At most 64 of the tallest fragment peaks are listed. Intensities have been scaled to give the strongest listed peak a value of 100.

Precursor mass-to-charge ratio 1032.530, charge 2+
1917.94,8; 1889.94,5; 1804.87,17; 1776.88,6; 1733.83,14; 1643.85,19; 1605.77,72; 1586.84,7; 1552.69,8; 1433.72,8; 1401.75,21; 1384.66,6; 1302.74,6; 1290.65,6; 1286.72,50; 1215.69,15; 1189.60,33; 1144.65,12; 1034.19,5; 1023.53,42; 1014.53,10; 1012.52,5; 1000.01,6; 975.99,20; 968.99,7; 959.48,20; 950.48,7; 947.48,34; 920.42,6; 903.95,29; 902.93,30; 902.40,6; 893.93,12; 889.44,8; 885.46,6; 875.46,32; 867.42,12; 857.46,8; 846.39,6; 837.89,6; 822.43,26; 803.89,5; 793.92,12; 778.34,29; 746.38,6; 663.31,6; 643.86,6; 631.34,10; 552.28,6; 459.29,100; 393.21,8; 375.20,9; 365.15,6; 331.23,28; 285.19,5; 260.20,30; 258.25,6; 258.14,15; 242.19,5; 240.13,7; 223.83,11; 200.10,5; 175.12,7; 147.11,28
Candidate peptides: {"LGSYGGQDAAIRPFGDGAALK": "firm, 99%"}
Calculated monoisotopic mass: 2063.0436 Da
Matched intensity: 83%
Backbone bonds with an ion: 15 of 20
Protein's organism: Drosophila melanogaster
Neutral mass: 2063.045 Da
Stretches of unproven order: G6-Q7, I11-R12, P13-F14, G15-D16, G17-A18
Marked peaks: 459.29 y5, 1605.77 b16, 1286.72 y13, 1023.53 parent-18^2, 947.48 y19^2, 1189.60 b12, 875.46 y9, 902.93 b19^2, 260.20 y2, 778.34 b8, 331.23 y3, 147.11 y1, 822.43 y17^2, 1401.75 y14, 959.48 b20^2, 975.99 y20^2, 1643.85 y17, 1804.87 b19, 1215.69 y12, 258.14 b3, 1733.83 b18, 1144.65 y11, 793.92 y16^2, 893.93 b19-18^2, 867.42 b18^2, 1014.53 y10-17, 631.34 y7, 1433.72 b14, 857.46 y9-18, 1917.94 b20, 950.48 b20-18^2, 240.13 b3-18, 1586.84 y16, 663.31 b7, 365.15 int. GSYG, 902.40 b10-18, 920.42 b10, 643.86 y13^2, 1776.88 a19, 200.10 int. GAA, 242.19 y2-18

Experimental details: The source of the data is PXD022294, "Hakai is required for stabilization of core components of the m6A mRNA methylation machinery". This sample is of Drosophila melanogaster origin. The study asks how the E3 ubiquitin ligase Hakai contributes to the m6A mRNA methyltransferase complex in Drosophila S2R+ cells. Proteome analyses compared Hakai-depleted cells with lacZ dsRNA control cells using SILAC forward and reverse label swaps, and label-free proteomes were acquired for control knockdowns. Sample conditions: strain: S2R+; material: cells; genotype: control knockdown (lacZ dsRNA). The digesting enzyme was trypsin. Fragmentation: HCD; instrument: Q Exactive Plus.